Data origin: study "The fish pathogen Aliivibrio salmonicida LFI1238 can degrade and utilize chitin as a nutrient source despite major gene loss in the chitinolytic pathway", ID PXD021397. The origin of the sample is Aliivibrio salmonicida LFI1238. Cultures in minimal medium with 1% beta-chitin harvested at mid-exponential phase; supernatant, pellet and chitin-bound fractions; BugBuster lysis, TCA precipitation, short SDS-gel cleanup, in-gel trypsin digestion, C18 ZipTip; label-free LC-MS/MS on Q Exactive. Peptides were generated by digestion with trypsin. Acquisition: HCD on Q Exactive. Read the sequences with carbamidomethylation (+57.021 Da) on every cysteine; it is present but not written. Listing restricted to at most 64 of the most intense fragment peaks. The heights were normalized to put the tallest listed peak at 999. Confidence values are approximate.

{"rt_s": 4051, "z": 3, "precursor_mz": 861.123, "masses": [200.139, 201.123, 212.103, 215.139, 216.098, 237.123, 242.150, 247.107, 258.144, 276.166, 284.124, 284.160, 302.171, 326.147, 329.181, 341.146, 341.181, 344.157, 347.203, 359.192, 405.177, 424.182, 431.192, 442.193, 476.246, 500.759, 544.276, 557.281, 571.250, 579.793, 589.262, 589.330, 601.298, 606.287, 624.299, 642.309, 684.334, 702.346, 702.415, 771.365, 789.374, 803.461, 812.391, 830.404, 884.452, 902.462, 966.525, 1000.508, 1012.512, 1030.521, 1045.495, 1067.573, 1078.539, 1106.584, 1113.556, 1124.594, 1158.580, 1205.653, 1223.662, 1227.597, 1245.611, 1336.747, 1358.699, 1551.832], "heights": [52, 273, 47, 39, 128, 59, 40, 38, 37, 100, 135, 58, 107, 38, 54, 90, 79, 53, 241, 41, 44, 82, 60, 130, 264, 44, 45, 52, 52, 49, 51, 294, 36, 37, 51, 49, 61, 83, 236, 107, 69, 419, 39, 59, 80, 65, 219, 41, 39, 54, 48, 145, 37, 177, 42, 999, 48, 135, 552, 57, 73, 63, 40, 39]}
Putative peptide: SITGPADFIQTNIVGTYTLLEATR
Conf.: high
Close rivals: n/a
Chemical formula: C115H185N29O38
Calculated monoisotopic mass: 2580.3435 Da
Matched intensity: 83%
Bonds covered: 18 of 23
From protein: dTDP-glucose 4,6-dehydratase (rmlB, B6EHC6)
Protein positions: 89-112
Protein's organism: Aliivibrio salmonicida
Observed mass: 2580.347 Da
Labelled peaks: 201.123 = b2, 215.139 = IT internal, 216.098 = TN internal, 242.150 = IQ internal, 258.144 = VGT internal, 276.166 = y2, 284.124 = PAD internal, 284.160 = b3-H2O, 302.171 = b3, 326.147 = QTN-H2O internal, 329.181 = TNI internal, 341.146 = GPAD internal, 341.181 = b4-H2O, 344.157 = QTN internal, 347.203 = y3, 359.192 = b4, 431.192 = PADF internal, 476.246 = y4, 544.276 = PADFI internal, 589.330 = y5, 624.299 = b7-H2O, 642.309 = b7, 702.415 = y6, 771.365 = b8-H2O, 789.374 = b8, 803.461 = y7, 884.452 = b9-H2O, 902.462 = b9, 966.525 = y8, 1012.512 = b10-H2O, 1030.521 = b10, 1067.573 = y9, 1106.584 = y10-H2O, 1113.556 = b11-H2O, 1124.594 = y10, 1205.653 = y11-H2O, 1223.662 = y11, 1227.597 = b12-H2O, 1245.611 = b12, 1336.747 = y12, 1358.699 = b13, 1551.832 = y14